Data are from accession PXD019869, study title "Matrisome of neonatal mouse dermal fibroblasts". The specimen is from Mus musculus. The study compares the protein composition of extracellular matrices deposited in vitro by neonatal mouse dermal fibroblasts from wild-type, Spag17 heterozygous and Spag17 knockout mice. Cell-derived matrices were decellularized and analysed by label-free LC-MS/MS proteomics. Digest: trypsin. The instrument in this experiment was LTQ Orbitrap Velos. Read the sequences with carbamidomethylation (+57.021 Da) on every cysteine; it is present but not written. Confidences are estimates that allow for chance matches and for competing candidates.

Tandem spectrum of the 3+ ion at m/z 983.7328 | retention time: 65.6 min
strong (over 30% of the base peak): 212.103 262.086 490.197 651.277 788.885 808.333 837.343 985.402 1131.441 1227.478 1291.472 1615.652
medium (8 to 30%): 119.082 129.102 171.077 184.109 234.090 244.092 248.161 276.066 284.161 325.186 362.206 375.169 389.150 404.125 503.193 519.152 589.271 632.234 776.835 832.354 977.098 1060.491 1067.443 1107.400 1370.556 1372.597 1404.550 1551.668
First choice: TCIDVNECDLNPNICM[Oxidation]FGECENTK (0.99)
PTMs: oxidation on M16
Calculated mass: 2948.1755 Da
Precursor error: +0.4 ppm
Intensity explained: 78%
Bond coverage: 14 of 23
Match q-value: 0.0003
Protein: Fibrillin-2 (Fbn2, Q61555)
Taxon: Mus musculus
Order not fixed by the main ion series: T1-C2, N6-E7, C8-D9, L10-N11, P12-N13, M16-F17, G18-E19, C20-E21, T23-K24
Interpreted peaks: y1-18 = 129.102; internal NP-28 = 184.109; internal NP = 212.103; a2 = 234.090; internal NE = 244.092; y2 = 248.161; b2 = 262.086; internal CD = 276.066; internal LNP = 325.186; y3 = 362.206; b3 = 375.169; internal CID = 389.150; internal NEC = 404.125; b4 = 490.197; internal VNEC = 503.193; internal NECD = 519.152; b5 = 589.271; y5 = 651.277; y13^2+ = 808.333; b7 = 832.354; y7 = 837.343; y9-64 = 1067.443; b9 = 1107.400; y9 = 1131.441; y10-64 = 1227.478; y10 = 1291.472; y11 = 1404.550; y13 = 1615.652